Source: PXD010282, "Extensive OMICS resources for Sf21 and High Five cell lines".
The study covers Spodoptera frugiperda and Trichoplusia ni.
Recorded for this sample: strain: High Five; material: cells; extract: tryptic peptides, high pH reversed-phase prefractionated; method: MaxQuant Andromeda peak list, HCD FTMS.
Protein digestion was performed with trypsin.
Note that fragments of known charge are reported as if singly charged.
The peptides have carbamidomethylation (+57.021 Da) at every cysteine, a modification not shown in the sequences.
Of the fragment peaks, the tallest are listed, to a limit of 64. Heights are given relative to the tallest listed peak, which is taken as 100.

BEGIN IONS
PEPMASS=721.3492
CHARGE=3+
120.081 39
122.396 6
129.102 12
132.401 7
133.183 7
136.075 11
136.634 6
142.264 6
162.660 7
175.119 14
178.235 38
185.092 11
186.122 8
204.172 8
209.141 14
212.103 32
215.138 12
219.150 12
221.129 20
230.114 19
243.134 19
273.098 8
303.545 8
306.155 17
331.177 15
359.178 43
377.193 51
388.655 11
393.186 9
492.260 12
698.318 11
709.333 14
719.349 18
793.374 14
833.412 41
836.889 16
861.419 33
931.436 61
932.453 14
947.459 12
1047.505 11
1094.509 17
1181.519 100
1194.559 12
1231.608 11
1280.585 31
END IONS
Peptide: GATFLSPAHVSYPDQVDW(ox)R (prob. 0.90)
Monoisotopic mass: 2161.0229 Da; Precursor error: +1.3 ppm; Bonds covered: 11 of 18; Protein match: Cathepsin L-like (LOC113506377, A0A7E5WWZ6); Protein positions: 113-131; Species: Trichoplusia ni
Peak identities:
175.119 y1 +R
377.193 y2 +W(ox)
719.349 y5 +QVD
931.436 y7 +PD
1094.509 y8 +Y
1181.519 y9 +S
1280.585 y10 +V
709.333 y11++ +H
793.374 y13++ +PA
836.889 y14++ +S
230.114 b3 +GAT
1231.608 b12
212.103 b3-H2O
359.178 b4-H2O
185.092 internal SP
306.155 internal PAH
393.186 internal SPAH
492.260 internal PAHVS
120.081 F immonium
136.075 Y immonium